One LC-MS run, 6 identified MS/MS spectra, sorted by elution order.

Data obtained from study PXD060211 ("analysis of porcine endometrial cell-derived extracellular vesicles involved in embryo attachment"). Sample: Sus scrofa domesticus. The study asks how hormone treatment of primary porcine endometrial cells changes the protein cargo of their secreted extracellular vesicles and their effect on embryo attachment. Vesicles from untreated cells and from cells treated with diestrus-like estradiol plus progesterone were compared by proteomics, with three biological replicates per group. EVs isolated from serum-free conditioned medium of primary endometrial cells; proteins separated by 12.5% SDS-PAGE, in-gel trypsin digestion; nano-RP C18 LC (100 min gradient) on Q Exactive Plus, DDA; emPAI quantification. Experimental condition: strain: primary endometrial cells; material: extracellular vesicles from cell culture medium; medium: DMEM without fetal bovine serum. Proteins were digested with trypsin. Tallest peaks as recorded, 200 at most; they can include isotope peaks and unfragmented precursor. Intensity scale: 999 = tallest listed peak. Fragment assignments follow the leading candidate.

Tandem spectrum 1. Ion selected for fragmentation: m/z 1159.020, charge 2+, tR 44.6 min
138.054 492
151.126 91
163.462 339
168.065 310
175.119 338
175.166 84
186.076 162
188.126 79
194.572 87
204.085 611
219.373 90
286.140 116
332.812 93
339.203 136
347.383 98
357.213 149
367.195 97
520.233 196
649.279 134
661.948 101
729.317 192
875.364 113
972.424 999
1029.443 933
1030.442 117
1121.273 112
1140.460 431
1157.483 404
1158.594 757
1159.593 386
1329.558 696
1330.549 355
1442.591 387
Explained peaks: [(175.119, "y1 +R"), (520.233, "y4 +TED"), (649.279, "y5 +E"), (875.364, "y7 +PE"), (972.424, "y8 +P"), (1029.443, "y9 +G"), (1329.558, "y12 +GDQ"), (286.140, "b3 +EVG"), (1140.460, "y10-17"), (367.195, "b4-18"), (729.317, "b7-18"), (357.213, "internal VGVT"), (1030.442, "y9 M+1")]
First choice: EVGVTNM[Oxidation]QLGDQGPPEETEDR
How sure: 90%
Calculated mass: 2316.0176 Da | Bond coverage: 8 of 20 | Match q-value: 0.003 | Precursor neutral mass: 2316.025 Da

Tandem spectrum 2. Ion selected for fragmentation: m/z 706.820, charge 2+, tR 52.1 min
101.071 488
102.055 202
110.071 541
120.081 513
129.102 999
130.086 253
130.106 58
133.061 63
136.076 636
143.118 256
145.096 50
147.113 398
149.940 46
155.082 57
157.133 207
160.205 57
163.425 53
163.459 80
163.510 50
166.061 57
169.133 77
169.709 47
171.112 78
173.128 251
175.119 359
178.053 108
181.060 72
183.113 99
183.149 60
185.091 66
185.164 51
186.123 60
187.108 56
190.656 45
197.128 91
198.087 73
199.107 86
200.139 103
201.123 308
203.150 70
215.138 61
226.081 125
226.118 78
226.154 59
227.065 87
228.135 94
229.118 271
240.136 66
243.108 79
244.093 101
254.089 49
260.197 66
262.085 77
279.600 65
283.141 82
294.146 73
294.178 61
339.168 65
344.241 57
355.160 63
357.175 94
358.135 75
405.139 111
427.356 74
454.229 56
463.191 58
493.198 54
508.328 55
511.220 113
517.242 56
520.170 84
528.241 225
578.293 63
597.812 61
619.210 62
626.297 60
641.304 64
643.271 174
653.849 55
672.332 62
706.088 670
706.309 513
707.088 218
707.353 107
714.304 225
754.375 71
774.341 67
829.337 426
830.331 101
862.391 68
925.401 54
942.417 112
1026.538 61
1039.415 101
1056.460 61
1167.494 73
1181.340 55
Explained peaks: [(147.113, "y1 +K"), (528.241, "y3 +W[Dioxidation]Y"), (643.271, "y4 +D"), (714.304, "y5 +A"), (829.337, "y6 +D"), (942.417, "y7 +L"), (1056.460, "y8 +N"), (229.118, "b2 +LD"), (357.175, "b3 +Q"), (129.102, "y1-18"), (130.086, "y1-17"), (511.220, "y3-17"), (925.401, "y7-17"), (1167.494, "y9-17"), (339.168, "b3-18"), (201.123, "a2"), (358.135, "internal DQN"), (405.139, "internal ADW[Dioxidation]"), (520.170, "internal DADW[Dioxidation]"), (101.071, "imm Q"), (136.076, "imm Y"), (130.106, "y1-18 M+1")]
First choice: LDQNLDADW[Dioxidation]YK
How sure: 90%
Calculated mass: 1411.6256 Da | Bond coverage: 8 of 10 | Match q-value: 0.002 | Precursor neutral mass: 1411.625 Da

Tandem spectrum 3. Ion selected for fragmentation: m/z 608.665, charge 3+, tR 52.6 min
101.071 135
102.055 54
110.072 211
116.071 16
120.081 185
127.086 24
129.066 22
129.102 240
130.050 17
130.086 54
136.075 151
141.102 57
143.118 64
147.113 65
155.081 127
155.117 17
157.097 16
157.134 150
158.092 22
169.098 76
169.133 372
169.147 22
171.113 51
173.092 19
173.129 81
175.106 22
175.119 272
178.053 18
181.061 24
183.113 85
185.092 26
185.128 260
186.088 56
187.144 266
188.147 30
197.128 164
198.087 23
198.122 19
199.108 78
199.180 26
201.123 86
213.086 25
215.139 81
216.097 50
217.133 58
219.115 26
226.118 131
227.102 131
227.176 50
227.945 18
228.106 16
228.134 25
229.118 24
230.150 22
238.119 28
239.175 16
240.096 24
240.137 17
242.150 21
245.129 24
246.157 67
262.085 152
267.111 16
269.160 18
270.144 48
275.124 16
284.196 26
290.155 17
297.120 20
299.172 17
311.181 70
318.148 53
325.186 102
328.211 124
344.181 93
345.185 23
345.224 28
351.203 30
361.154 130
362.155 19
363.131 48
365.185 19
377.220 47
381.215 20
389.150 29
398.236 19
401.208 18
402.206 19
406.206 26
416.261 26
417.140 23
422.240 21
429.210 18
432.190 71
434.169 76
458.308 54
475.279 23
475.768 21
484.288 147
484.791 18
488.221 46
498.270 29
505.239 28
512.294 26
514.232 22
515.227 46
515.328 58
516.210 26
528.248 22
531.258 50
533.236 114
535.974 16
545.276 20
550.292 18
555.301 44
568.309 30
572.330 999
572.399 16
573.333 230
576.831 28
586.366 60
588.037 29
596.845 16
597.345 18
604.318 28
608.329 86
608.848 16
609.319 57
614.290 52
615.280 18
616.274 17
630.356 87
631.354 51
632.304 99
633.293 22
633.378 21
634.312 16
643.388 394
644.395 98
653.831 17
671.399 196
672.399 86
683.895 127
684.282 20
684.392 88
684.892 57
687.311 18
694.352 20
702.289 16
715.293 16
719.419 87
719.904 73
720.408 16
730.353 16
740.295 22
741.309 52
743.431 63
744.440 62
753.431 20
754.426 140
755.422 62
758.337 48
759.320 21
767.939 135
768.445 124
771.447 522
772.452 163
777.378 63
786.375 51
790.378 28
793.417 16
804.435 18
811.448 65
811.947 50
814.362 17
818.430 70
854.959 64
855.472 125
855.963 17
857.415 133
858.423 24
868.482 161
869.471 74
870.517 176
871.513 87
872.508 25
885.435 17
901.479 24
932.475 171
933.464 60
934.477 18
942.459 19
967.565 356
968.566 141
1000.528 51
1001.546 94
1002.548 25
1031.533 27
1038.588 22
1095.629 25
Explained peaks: [(175.119, "y1 +R"), (246.157, "y2 +A"), (345.224, "y3 +V"), (458.308, "y4 +L"), (586.366, "y5 +Q"), (643.388, "y6 +G"), (771.447, "y7 +Q"), (870.517, "y8 +V"), (967.565, "y9 +P"), (484.288, "y9^2"), (1095.629, "y11 +GA"), (596.845, "y12^2 +P"), (216.097, "b2 +TN"), (363.131, "b3 +M[Oxidation]"), (434.169, "b4 +A"), (533.236, "b5 +V"), (632.304, "b6 +V"), (786.375, "b8 +PG"), (857.415, "b9 +A"), (158.092, "y1-17"), (754.426, "y7-17"), (475.768, "y9-17^2"), (198.087, "b2-18"), (417.140, "b4-17"), (515.227, "b5-18"), (516.210, "b5-17"), (568.309, "b6-64"), (614.290, "b6-18"), (615.280, "b6-17"), (793.417, "b9-64"), (505.239, "a5"), (226.118, "internal PGA"), (284.196, "internal LVA"), (299.172, "internal GQL"), (318.148, "internal M[Oxidation]AV"), (325.186, "internal PVQ"), (398.236, "internal GQLV"), (422.240, "internal PGAPV"), (432.190, "internal NM[Oxidation]AV"), (101.071, "imm Q"), (484.791, "y9^2 M+1"), (597.345, "y12^2 M+1"), (644.395, "y6 M+1"), (772.452, "y7 M+1"), (858.423, "b9 M+1"), (871.513, "y8 M+1"), (968.566, "y9 M+1")]
First choice: TNM[Oxidation]AVVPGAPVQGQLVAR
How sure: 99%
Calculated mass: 1822.9724 Da | Bond coverage: 16 of 17 | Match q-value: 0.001 | Precursor neutral mass: 1822.973 Da

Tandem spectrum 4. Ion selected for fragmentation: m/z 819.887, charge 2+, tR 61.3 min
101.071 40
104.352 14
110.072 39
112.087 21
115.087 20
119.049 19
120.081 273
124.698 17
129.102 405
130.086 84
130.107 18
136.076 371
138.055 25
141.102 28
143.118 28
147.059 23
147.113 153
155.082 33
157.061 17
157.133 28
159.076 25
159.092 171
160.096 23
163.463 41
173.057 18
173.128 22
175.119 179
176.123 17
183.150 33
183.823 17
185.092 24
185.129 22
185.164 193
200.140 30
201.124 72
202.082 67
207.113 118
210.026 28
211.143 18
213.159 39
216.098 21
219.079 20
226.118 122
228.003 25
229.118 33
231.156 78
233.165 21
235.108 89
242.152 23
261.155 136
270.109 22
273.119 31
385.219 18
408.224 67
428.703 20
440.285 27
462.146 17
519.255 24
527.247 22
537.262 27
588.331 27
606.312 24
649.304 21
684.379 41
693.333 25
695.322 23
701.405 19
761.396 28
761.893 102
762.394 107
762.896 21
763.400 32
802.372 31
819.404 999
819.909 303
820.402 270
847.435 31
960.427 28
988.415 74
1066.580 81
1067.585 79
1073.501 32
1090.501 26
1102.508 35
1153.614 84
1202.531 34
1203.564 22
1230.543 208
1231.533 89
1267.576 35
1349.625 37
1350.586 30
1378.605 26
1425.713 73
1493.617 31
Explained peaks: [(147.113, "y1 +K"), (261.155, "y2 +N"), (408.224, "y3 +F"), (537.262, "y4 +E"), (235.108, "b2 +YA"), (988.415, "b8"), (1230.543, "b10 +IE"), (129.102, "y1-18"), (130.086, "y1-17"), (519.255, "y4-18"), (693.333, "y11-18^2"), (207.113, "a2"), (960.427, "a8"), (112.087, "imm R-17"), (120.081, "imm F"), (136.076, "imm Y"), (130.107, "y1-18 M+1")]
First choice: YAYDGRDFIEFNK with an M+1 precursor
How sure: 99%
Calculated mass: 1636.7522 Da | Bond coverage: 6 of 12 | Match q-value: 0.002 | Precursor neutral mass: 1637.759 Da (M+1 peak)

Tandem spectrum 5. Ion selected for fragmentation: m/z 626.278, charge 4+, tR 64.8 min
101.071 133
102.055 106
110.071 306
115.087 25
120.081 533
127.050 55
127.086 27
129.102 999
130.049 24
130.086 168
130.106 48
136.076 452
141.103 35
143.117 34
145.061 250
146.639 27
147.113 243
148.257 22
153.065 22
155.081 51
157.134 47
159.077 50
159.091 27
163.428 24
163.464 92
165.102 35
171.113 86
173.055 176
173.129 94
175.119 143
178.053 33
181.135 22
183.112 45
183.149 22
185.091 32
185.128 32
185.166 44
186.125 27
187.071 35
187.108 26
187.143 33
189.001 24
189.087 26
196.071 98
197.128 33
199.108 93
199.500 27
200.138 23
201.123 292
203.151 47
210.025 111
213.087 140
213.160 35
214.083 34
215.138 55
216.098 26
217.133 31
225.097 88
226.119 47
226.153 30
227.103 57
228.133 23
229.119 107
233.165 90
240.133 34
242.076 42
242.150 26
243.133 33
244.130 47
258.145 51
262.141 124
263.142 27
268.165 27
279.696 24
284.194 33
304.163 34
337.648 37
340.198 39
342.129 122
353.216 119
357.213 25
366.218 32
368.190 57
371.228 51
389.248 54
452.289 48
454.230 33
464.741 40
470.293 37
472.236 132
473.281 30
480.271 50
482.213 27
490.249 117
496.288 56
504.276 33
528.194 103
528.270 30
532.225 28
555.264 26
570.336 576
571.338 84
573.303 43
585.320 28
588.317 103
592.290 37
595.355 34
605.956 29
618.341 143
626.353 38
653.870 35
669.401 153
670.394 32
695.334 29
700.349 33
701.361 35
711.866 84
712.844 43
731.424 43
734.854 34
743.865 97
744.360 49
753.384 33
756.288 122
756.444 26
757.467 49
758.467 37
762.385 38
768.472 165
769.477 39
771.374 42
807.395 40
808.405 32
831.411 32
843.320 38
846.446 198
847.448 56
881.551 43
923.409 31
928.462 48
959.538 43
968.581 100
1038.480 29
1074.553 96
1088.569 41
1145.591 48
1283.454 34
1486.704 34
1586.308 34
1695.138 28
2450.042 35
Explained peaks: [(147.113, "y1 +K"), (262.141, "y2 +D"), (490.249, "y4 +DI"), (618.341, "y5 +K"), (731.424, "y6 +L"), (366.218, "y6^2"), (846.446, "y7 +D"), (959.538, "y8 +I"), (480.271, "y8^2"), (1074.553, "y9 +D"), (1145.591, "y10 +A"), (573.303, "y10^2"), (695.334, "y12^2 +ED"), (1486.704, "y13 +P"), (743.865, "y13^2"), (173.055, "b2 +DG"), (129.102, "y1-18"), (130.086, "y1-17"), (244.130, "y2-18"), (357.213, "y3-18"), (472.236, "y4-18"), (734.854, "y13-18^2"), (242.076, "b3-18"), (145.061, "a2"), (342.129, "internal PED"), (470.293, "internal IDLK"), (528.194, "internal PEDAD"), (102.055, "imm E"), (110.071, "imm H"), (120.081, "imm F"), (130.106, "y1-18 M+1"), (263.142, "y2 M+1"), (744.360, "y13^2 M+1"), (847.448, "y7 M+1")]
First choice: DGSGDSHPDFPEDADIDLKDIDK with an M+1 precursor
How sure: 99%
Calculated mass: 2500.0878 Da | Bond coverage: 12 of 22 | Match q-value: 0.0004 | Precursor neutral mass: 2501.083 Da (M+1 peak)

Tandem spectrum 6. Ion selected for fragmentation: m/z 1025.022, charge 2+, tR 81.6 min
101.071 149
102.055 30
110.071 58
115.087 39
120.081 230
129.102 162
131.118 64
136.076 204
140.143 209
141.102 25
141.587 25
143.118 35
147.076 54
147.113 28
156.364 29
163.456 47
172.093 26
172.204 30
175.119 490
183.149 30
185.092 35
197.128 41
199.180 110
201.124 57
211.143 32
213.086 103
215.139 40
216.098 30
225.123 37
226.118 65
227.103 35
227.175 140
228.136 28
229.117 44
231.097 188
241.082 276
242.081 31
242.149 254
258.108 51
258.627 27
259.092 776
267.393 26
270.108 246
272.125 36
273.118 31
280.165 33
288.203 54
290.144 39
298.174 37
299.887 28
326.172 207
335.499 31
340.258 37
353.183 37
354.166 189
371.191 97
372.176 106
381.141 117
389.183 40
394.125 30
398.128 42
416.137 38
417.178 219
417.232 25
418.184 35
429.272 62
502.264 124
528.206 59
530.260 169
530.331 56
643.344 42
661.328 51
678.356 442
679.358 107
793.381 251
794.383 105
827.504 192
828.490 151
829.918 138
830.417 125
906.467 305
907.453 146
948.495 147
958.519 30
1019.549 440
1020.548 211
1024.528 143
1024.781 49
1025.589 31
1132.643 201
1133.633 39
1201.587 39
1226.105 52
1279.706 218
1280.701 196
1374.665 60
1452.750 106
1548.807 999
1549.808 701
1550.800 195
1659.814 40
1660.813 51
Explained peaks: [(175.119, "y1 +R"), (290.144, "y2 +D"), (678.356, "y5 +QFI"), (793.381, "y6 +D"), (906.467, "y7 +I"), (1019.549, "y8 +I"), (1132.643, "y9 +I"), (1279.706, "y10 +F"), (1548.807, "y13 +PGD"), (259.092, "b2 +EE"), (372.176, "b3 +I"), (273.118, "y2-17"), (661.328, "y5-17"), (241.082, "b2-18"), (354.166, "b3-18"), (102.055, "a1"), (231.097, "a2"), (199.180, "internal II-28"), (201.124, "internal ID-28"), (226.118, "internal QP"), (227.175, "internal II"), (229.117, "internal ID"), (242.149, "internal IQ"), (270.108, "internal PGD"), (340.258, "internal III"), (353.183, "internal EIQ-18"), (371.191, "internal EIQ"), (417.178, "internal PGDF"), (530.260, "internal PGDFI"), (643.344, "internal PGDFII"), (101.071, "imm Q"), (120.081, "imm F"), (418.184, "internal PGDF M+1"), (679.358, "y5 M+1"), (794.383, "y6 M+1"), (1020.548, "y8 M+1"), (1280.701, "y10 M+1"), (1549.808, "y13 M+1"), (1550.800, "y13 M+2")]
First choice: EEIQPGDFIIIDQFIDR with an M+1 precursor
How sure: 95%
Calculated mass: 2047.0262 Da | Bond coverage: 11 of 16 | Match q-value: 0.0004 | Precursor neutral mass: 2048.029 Da (M+1 peak)